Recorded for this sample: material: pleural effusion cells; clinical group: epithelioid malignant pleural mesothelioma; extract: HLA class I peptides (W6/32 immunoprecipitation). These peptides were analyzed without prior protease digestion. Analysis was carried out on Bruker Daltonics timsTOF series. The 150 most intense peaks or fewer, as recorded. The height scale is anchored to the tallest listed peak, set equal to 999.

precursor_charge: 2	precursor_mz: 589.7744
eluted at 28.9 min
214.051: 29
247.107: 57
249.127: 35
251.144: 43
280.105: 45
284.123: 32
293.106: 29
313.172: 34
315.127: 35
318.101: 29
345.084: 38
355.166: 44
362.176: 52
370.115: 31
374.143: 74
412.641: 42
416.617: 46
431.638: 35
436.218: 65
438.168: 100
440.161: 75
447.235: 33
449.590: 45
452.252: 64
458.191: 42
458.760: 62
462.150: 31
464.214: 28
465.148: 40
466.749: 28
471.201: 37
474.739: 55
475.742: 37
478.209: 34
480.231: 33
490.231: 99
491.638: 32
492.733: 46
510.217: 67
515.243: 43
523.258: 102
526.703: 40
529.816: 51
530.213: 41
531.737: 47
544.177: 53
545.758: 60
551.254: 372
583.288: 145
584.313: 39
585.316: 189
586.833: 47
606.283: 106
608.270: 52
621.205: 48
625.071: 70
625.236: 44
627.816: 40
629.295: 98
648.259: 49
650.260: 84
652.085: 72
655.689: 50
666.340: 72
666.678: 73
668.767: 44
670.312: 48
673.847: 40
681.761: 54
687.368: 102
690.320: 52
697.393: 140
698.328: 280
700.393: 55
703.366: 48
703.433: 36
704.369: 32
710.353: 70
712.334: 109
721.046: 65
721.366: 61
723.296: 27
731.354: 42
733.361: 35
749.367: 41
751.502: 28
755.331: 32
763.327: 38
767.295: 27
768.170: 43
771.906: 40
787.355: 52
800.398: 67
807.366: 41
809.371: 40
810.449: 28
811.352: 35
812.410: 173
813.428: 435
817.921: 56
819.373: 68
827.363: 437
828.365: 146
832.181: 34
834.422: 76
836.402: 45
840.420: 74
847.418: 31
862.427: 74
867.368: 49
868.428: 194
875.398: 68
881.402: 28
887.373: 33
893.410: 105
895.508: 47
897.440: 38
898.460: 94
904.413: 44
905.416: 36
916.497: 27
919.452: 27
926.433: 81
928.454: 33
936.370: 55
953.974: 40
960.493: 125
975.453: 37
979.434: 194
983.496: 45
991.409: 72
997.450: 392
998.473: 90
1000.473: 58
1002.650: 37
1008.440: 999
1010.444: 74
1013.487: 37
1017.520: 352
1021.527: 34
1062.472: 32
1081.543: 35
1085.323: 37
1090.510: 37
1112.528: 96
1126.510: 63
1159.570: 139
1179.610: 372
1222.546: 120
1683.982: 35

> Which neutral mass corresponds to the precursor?
Result 1177.534 Da; calc: (m/z − 1.00728) × 2.

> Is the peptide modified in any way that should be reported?
None to report.

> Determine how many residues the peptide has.
A total of 10 residues.

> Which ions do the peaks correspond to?
y2-H2O (293.106); internal DGQH (438.168); y3 (458.191); b9-H2O++ (490.231); y9-NH3++ (545.758); b6 (608.270); y5-H2O (690.320); b7-H2O (703.366); b7-H2O M+1 (704.369); b7 (721.366); y6-NH3 (819.373); y6 (836.402); b8 (868.428); y7-H2O (875.398); y7 (893.410); b9-H2O (979.434); y8-NH3 (991.409); b9 (997.450); y8 (1008.440); y9-NH3 (1090.510)

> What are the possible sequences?
- AVDGQHLFEY [very strong]

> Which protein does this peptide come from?
Galectin-9 (LGALS9, O00182), residues 320 to 329.